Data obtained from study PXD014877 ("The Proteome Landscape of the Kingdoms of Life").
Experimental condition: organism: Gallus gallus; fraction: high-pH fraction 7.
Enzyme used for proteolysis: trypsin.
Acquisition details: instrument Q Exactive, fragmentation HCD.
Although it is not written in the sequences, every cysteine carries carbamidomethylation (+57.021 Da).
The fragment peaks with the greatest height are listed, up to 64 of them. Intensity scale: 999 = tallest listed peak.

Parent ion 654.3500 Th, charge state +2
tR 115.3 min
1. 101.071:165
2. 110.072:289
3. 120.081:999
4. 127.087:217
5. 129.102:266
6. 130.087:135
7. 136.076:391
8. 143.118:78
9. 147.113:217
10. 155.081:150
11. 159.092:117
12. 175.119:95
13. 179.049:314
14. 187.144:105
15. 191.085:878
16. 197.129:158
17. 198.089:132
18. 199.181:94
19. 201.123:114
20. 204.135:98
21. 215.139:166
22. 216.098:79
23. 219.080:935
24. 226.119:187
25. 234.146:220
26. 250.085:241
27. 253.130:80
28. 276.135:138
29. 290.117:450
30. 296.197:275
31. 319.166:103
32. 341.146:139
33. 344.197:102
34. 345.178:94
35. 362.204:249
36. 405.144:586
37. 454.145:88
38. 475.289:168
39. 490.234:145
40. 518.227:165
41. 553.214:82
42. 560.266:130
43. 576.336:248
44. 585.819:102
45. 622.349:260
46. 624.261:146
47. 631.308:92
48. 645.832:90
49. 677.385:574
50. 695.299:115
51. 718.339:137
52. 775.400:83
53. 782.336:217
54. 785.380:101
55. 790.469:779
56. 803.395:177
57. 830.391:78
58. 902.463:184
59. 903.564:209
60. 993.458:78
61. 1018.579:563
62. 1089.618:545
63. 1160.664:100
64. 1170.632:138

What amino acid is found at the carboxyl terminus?
That is lysine (K).

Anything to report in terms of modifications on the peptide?
Yes, modified as follows: oxidation on M1.

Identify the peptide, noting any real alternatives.
M[Oxidation]AADILTTLQSK
Probability: 99%
Not ruled out: none in contention

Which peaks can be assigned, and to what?
101.071 = immonium Q, 129.102 = y1-H2O, 130.087 = y1-NH3, 147.113 = y1, 155.081 = b2-CH4SO, 187.144 = int. LT-CO, 191.085 = a2, 197.129 = int. LT-H2O, 198.089 = int. QS-H2O, 215.139 = int. LT, 216.098 = int. QS, 219.080 = b2, 226.119 = b3-CH4SO, 234.146 = y2, 290.117 = b3, 341.146 = b4-CH4SO, 344.197 = y3-H2O, 345.178 = y3-NH3, 362.204 = y3, 405.144 = b4, 475.289 = y4, 490.234 = a5, 518.227 = b5, 576.336 = y5, 622.349 = precursor-CH4SO++, 631.308 = b6, 645.832 = precursor-NH3++, 677.385 = y6, 790.469 = y7, 1018.579 = y9, 1089.618 = y10, 1160.664 = y11

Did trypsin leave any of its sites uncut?
None were missed.

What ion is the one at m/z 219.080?
What appears at m/z 219.080 is b2, namely the first 2 residues (MA), charge 1+.

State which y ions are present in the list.
y1, y2, y3, y4, y5, y6, y7, y9, y10 and y11.

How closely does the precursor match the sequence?
The theoretical m/z is 654.3474, which gives an error of +4.0 ppm.